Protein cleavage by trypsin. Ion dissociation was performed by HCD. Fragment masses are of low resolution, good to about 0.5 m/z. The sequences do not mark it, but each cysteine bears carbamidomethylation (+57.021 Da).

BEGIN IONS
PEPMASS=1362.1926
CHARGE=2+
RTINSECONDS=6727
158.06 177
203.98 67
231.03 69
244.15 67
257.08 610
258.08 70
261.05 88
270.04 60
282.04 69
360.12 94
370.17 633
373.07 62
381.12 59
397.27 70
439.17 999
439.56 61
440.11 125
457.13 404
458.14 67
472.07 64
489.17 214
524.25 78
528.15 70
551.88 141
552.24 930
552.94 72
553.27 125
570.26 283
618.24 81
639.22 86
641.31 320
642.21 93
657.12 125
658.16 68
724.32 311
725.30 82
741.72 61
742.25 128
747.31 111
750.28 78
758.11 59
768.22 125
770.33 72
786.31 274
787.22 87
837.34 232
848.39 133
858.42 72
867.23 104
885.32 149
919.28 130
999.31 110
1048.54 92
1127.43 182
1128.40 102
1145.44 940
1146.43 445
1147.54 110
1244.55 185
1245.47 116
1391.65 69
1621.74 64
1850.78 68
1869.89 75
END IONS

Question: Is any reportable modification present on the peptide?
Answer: Yes. To report: carbamylation on the N-terminus.

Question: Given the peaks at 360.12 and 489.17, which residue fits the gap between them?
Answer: Observed difference: 129.05. Matching residue: glutamate (E). Residue mass: 129.04.

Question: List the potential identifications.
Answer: [+43.0058]-NVLSIATITFTQFVPEATEEEVNK - 0.90

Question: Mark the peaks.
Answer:
158.06,b1
244.15,y2-NH3
257.08,b2
261.05,y2
360.12,y3
370.17,b3
439.17,b4-H2O
457.13,b4
458.14,b4 isotope
472.07,y4-NH3
489.17,y4
552.24,b5-H2O
570.26,b5
618.24,y5
641.31,b6
642.21,b6 isotope
724.32,b7-H2O
742.25,b7
747.31,y6
837.34,b8-H2O
848.39,y7
919.28,y8
1048.54,y9
1127.43,y10-H2O
1128.40,y10-H2O isotope
1145.44,y10
1146.43,y10 isotope
1244.55,y11
1245.47,y11 isotope
1391.65,y12
1850.78,y16-H2O

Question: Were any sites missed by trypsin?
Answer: Zero missed sites.

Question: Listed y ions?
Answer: y2, y3, y4, y5, y6, y7, y8, y9, y10, y11 and y12.

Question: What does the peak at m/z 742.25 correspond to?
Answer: The m/z 742.25 peak is b7, meaning the first 7 residues (NVLSIAT), charge 1+.